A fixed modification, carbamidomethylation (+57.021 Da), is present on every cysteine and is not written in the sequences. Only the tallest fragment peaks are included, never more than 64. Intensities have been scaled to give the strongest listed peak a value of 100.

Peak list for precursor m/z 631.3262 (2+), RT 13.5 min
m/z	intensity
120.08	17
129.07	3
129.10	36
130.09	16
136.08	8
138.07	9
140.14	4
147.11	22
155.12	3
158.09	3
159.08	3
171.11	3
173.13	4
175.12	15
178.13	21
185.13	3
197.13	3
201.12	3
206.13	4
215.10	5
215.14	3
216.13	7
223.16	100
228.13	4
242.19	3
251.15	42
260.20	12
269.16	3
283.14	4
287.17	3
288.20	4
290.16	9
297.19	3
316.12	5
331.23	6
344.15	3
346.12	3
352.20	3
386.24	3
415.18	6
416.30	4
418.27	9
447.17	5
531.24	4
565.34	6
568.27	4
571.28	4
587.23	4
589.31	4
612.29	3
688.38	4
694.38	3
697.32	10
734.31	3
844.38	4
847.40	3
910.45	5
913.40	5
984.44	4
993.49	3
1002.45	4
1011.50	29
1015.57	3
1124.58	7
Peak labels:
y1 +K: 147.11
y2 +L: 260.20
y3 +A: 331.23
y4 +S: 418.27
y5 +F: 565.34
y6 +E: 694.38
y8 +SE: 910.45
y9 +T: 1011.50
y10 +I: 1124.58
b2 +HI: 251.15
b3 +T: 352.20
b5 +SE: 568.27
b6 +E: 697.32
b7 +F: 844.38
b9 +SA: 1002.45
y1-H2O: 129.10
y1-NH3: 130.09
y2-H2O: 242.19
y9-H2O: 993.49
b8-H2O: 913.40
b9-H2O: 984.44
a2: 223.16
int. SA: 159.08
int. AL: 185.13
int. IT-H2O: 197.13
int. IT: 215.14
int. SEE: 346.12
int. TSEE: 447.17
imm. F: 120.08
Proposed sequence: HITSEEFSALK
Estimated probability: 99%
Close rivals: none found
PTMs: none | Mass error: +2.2 ppm | Bonds covered: 9 of 10 | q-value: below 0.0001 | From protein: Phosphatidylinositol-3,5-bisphosphate 3-phosphatase MTMR14 (MTMR14, Q8NCE2) | Position in protein: 399-409

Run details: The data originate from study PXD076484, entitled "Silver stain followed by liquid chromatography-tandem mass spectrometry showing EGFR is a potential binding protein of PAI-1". Derived from Homo sapiens. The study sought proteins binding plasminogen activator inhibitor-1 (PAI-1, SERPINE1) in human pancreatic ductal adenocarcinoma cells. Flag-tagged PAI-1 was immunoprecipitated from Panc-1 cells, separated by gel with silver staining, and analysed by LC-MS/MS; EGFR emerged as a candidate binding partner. Conditions of this sample: strain: Panc-1; material: pancreatic ductal adenocarcinoma cells; treatment: pull-down with bait Flag-PAI-1; extract: anti-Flag immunoprecipitate. The protein sample was treated with trypsin for digestion. Measured on Q Exactive Plus (HCD).